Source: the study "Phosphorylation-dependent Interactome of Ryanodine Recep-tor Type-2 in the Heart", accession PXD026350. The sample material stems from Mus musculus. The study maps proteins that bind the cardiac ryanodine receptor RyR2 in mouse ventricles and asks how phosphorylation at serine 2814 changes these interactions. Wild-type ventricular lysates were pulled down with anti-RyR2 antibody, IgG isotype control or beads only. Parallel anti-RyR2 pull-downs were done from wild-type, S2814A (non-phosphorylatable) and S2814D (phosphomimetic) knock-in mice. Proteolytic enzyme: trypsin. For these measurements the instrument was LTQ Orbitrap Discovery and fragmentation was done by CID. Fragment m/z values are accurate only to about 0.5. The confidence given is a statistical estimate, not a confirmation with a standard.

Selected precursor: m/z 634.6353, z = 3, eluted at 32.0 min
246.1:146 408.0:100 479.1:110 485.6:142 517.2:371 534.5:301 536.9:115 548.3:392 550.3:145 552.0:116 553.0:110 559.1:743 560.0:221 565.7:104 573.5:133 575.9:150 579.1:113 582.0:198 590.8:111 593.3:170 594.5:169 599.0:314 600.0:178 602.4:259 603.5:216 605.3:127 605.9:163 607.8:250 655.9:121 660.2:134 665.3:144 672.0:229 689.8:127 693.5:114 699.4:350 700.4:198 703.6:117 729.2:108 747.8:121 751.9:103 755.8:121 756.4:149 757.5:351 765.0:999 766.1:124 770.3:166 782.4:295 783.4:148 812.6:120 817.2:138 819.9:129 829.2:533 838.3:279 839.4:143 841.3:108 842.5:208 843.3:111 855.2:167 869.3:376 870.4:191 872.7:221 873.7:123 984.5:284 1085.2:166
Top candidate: [+57.0215]-TSKWEKTDSFSC[+57.0215]NVR [80%]
Neutral mass: 1900.884 Da
What each peak is: b(2)+ 246.1, b(8)++ 517.2, y(4)+ 548.3, y(10)++ 607.8, y(11)++ 672.0, y(12)++ 765.0, y(6)+ 782.4, y(6)+ iso1 783.4, y(13)++ 829.2, y(7)+ 869.3, y(7)+ iso1 870.4, y(14)++ 872.7, y(8)+ 984.5